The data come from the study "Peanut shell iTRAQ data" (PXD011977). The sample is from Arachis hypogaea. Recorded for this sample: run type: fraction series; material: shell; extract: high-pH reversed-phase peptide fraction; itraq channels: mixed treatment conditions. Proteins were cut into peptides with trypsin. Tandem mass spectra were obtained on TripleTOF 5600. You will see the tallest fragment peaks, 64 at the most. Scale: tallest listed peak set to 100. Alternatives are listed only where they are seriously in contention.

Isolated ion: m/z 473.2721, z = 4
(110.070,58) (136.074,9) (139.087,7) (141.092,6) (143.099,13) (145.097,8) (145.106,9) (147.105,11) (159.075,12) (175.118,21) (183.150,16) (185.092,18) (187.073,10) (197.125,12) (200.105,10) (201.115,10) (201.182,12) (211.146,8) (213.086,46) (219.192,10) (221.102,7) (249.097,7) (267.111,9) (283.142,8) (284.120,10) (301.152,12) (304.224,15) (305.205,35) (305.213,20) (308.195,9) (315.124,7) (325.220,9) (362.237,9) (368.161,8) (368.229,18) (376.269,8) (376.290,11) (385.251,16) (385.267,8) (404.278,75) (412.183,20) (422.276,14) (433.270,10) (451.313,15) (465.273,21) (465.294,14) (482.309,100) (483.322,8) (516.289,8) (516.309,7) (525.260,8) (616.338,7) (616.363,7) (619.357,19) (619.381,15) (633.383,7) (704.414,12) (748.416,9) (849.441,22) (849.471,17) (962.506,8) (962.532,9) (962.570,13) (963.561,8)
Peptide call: [iTRAQ8plex]-VPDAQIITEHPPIR
Match confidence: 99%
Also possible: none
Mods: an iTRAQ 8-plex tag on the N-terminus
Mass error: -4.5 ppm
Protein match: Pyrophosphate--fructose 6-phosphate 1-phosphotransferase subunit alpha (PFP-ALPHA, A0A445B0R4)
Protein positions: 110-123
Order taken from the database: P2-D3, A4-I6, P12-I13
Matched peaks: y1 175.118, y3 385.251, y4 482.309, y5 619.357, y6 748.416, y7 849.471, y8 962.532, b1 404.278, b3 616.363, y3-NH3 368.229, y4-NH3 465.273, b2-H2O 483.322, a1 376.290, PPI internal 308.195, PDAQ internal 412.183, H immonium 110.070, cleaved tag 305.213